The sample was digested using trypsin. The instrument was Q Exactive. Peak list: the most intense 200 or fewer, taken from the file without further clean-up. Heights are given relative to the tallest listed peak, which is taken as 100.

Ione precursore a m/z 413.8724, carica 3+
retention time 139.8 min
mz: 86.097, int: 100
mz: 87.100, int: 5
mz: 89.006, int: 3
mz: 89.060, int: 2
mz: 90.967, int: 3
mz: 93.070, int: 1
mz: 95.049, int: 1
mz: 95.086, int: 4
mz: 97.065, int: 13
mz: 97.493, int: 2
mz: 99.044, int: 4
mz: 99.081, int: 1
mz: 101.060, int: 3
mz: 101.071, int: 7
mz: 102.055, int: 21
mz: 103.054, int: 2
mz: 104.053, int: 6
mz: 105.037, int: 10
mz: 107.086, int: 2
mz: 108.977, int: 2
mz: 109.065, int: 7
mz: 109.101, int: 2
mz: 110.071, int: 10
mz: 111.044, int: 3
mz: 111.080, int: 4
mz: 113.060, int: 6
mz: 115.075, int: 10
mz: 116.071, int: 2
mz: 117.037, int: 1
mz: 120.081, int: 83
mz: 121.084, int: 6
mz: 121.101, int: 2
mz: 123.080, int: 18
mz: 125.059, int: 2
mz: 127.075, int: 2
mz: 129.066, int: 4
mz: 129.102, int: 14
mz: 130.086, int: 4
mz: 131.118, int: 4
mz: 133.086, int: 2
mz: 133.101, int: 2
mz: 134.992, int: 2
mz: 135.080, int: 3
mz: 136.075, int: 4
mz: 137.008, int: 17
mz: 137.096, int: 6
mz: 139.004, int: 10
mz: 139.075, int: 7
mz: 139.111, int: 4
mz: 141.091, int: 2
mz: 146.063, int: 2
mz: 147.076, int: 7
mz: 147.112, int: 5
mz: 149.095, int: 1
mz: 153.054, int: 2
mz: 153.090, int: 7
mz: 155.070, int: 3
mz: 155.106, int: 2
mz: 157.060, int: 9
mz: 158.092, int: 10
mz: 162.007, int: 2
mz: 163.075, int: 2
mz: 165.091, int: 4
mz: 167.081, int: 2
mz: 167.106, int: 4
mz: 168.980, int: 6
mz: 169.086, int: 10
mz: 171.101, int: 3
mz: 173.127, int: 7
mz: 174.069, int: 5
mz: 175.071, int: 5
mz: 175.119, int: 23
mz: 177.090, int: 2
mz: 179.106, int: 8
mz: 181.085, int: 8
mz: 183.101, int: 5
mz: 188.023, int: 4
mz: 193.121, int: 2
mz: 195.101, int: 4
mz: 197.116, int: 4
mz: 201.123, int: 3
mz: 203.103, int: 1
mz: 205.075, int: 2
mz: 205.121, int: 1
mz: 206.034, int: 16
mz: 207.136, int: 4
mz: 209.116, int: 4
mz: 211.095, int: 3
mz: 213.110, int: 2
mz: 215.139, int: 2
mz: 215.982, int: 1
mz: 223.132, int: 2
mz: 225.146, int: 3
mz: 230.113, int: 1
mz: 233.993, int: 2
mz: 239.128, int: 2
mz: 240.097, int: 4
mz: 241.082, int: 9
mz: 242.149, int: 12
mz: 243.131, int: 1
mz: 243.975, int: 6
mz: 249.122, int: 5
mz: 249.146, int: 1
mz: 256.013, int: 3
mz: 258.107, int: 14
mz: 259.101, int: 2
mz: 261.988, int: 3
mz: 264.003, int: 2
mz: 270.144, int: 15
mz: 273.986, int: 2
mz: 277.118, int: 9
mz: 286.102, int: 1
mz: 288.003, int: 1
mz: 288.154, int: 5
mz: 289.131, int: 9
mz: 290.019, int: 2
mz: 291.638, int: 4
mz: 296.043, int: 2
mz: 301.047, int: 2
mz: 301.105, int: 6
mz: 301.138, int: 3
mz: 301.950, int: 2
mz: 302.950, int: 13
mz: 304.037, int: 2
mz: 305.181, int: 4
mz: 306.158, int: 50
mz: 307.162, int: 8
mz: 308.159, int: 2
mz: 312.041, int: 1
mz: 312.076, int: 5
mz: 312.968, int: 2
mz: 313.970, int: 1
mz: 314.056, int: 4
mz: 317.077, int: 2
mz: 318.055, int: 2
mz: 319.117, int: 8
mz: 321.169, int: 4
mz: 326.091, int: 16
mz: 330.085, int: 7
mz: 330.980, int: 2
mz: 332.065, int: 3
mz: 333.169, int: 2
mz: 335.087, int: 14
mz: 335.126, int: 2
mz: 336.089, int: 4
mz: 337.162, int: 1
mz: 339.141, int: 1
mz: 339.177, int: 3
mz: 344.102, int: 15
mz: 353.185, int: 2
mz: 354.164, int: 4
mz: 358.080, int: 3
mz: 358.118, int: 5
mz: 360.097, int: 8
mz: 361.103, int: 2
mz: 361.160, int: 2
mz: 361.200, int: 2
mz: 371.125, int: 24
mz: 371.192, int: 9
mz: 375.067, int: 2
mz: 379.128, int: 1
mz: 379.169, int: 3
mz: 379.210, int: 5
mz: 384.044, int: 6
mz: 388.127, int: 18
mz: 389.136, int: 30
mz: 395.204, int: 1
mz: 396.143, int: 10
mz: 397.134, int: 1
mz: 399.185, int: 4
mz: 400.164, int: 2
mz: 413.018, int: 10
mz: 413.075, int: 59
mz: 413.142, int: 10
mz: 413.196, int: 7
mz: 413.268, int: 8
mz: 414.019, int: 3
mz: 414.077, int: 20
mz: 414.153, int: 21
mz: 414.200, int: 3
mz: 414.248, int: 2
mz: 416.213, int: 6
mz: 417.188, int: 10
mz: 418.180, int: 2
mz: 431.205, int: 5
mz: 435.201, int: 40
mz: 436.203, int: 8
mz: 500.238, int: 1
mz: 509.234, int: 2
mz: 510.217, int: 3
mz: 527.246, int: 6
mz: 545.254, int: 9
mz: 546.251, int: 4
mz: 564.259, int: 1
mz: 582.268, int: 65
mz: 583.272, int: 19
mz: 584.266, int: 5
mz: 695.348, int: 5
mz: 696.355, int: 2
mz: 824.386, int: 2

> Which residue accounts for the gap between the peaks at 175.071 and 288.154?
The gap amounts to 113.083; the matching residue is leucine or isoleucine (L/I) at residue mass 113.084.

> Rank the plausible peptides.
{"SSIQELFEMR": "99%"}

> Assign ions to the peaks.
  86.097 L/I immonium
  87.100 L/I immonium isotope
  101.071 Q immonium
  102.055 E immonium
  104.053 M immonium
  120.081 F immonium
  121.084 F immonium isotope
  147.076 a2
  157.060 b2-H2O
  158.092 y1-NH3
  173.127 internal SI-CO
  175.071 b2
  175.119 y1
  201.123 internal SI
  215.139 internal EL-CO
  230.113 internal QE-CO
  240.097 internal QE-H2O
  242.149 internal IQ
  243.131 internal EL
  249.122 internal FE-CO
  258.107 internal QE
  270.144 b3-H2O
  277.118 internal FE
  288.154 b3
  289.131 y2-NH3
  291.638 y4²⁺
  306.158 y2
  307.162 y2 isotope
  339.177 y5-H2O²⁺
  371.192 internal IQE
  399.185 b4-NH3
  416.213 b4
  417.188 y3-H2O
  435.201 y3
  436.203 y3 isotope
  527.246 b5-H2O
  545.254 b5
  564.259 y4-H2O
  582.268 y4
  583.272 y4 isotope
  695.348 y5
  696.355 y5 isotope
  824.386 y6

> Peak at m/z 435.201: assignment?
m/z 435.201 is y3: the last 3 residues (EMR), charge 1+.